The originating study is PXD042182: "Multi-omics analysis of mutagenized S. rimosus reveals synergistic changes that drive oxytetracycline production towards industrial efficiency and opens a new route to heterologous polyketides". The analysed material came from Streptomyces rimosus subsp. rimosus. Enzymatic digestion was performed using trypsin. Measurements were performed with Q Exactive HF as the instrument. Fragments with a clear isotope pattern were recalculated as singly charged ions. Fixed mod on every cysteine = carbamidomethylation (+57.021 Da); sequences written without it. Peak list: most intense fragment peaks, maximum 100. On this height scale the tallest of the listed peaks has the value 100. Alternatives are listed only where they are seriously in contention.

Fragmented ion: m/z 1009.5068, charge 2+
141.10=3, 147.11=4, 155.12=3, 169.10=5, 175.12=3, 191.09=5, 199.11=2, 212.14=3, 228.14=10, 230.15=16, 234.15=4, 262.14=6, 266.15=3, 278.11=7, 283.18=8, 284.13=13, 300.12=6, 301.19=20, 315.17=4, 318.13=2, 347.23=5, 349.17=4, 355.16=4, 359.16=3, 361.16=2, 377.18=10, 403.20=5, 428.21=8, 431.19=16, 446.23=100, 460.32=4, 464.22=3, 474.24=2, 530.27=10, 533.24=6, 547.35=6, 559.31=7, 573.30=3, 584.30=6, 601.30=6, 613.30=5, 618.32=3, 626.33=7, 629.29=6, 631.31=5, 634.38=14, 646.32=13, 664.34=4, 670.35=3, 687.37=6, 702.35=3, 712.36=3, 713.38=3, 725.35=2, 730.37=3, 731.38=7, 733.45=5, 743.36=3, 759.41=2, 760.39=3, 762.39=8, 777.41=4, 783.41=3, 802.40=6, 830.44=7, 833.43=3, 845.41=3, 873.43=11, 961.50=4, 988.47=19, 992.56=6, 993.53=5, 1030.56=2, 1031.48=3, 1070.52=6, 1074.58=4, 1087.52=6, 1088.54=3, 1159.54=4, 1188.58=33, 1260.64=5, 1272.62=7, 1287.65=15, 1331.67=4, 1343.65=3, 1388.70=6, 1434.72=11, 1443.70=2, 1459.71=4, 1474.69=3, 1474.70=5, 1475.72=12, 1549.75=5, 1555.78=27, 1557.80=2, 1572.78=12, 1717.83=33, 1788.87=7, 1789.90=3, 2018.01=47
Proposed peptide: TKAPADFVTVDADQIPSDK
Estimated confidence: confident
Mods: none
Molecular formula: C88H140N22O32
Error: -0.7 ppm
Cleavages seen: 16 of 18
Species: Streptomyces rimosus
Measured neutral mass: 2016.999 Da
Order not shown by the fragments: T1-K2, P4-A5
Fragment ions:
mz,ion
141.10,internal AP-CO
147.11,y1
169.10,internal AP
212.14,b2-H2O
230.15,b2
262.14,y2
283.18,b3-H2O
284.13,internal PAD
300.12,internal PSD
301.19,b3
349.17,y3
355.16,internal APAD
428.21,y4-H2O
431.19,internal PADF
446.23,y4
530.27,internal PADFV
559.31,y5
573.30,b11^2
584.30,b6
631.31,internal PADFVT
670.35,y6-NH3
687.37,y6
731.38,b7
802.40,y7
830.44,b8
873.43,y8
988.47,y9
1030.56,b10
1070.52,y10-NH3
1087.52,y10
1188.58,y11
1287.65,y12
1434.72,y13
1459.71,b14
1549.75,y14
1555.78,b15-NH3
1572.78,b15
1717.83,y16
1788.87,y17
2018.01,precursor